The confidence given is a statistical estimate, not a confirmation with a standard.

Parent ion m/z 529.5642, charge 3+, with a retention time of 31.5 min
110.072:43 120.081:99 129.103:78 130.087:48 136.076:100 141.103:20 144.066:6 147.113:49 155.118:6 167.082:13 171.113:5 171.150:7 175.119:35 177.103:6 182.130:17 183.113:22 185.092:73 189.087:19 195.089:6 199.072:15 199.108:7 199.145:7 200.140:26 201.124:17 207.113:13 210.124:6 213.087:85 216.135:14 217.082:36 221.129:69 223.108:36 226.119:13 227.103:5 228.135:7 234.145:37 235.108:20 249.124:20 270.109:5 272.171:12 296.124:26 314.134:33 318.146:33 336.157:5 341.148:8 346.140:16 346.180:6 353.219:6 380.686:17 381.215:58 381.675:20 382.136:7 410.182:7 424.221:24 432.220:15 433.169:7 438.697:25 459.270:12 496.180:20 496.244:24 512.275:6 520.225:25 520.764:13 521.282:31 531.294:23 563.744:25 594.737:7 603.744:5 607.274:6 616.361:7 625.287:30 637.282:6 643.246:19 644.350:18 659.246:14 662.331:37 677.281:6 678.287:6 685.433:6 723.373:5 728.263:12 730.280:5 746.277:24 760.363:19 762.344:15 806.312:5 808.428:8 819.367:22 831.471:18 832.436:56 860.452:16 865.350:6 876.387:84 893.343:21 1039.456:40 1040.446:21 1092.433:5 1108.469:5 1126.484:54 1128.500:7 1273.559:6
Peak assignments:
y1 +K	147.113
y2 +S	234.145
y3 +F	381.215
y4 +D	496.244
y5 +E	625.287
y6 +H	762.344
y6 2+	381.675
y7 +G	819.367
y7 2+	410.182
y8 +G	876.387
y8 2+	438.697
y9 +Y	1039.456
y9 2+	520.225
y10 +S	1126.484
y10 2+	563.744
y11 +F	1273.559
y11 2+	637.282
b2 +PD	213.087
b3 +T	314.134
b11 2+	603.744
b12 2+ +F	677.281
y1-H2O	129.103
y1-NH3	130.087
y2-H2O	216.135
y5-H2O	607.274
y10-H2O	1108.469
b3-H2O	296.124
b11-H2O 2+	594.737
a2	185.092
int(DT-CO)	189.087
int(GH)	195.089
int(DT-H2O)	199.072
int(FS-CO)	207.113
int(DT)	217.082
int(TF-CO)	221.129
int(FS)	235.108
int(TF)	249.124
int(TFS-H2O)	318.146
int(TFS)	336.157
int(HED)	382.136
imm. H	110.072
imm. F	120.081
imm. Y	136.076
Best match: PDTFSYGGHEDFSK
Confidence in the match: 0.99
Modifications: none
Formula: C71H95N17O25
Precursor mass error: +1.4 ppm
Matched intensity: 63%
Organism: Homo sapiens

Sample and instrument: The specimen is from Homo sapiens. Fragmentation = HCD.